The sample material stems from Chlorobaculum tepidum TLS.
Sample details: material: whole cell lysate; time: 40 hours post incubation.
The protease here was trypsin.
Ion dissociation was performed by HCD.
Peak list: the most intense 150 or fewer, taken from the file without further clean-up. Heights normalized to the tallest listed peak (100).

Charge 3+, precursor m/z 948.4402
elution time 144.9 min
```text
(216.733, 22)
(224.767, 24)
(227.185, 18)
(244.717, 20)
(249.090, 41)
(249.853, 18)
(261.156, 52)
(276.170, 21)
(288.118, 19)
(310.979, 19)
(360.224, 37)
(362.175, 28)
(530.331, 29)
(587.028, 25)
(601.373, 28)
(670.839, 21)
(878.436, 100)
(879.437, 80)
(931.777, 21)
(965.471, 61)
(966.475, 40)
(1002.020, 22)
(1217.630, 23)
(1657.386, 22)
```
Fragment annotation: 261.156 y2+ +NK; 360.224 y3+ +V; 530.331 y5+ +GI; 601.373 y6+ +A; 1217.630 y12+; 288.118 int(TDA)
Suggested sequence: YTDAWGNATAEANFNGSMNNIAGIVNK
Confidence: 60%
Also possible: -
Precursor neutral mass: 2842.299 Da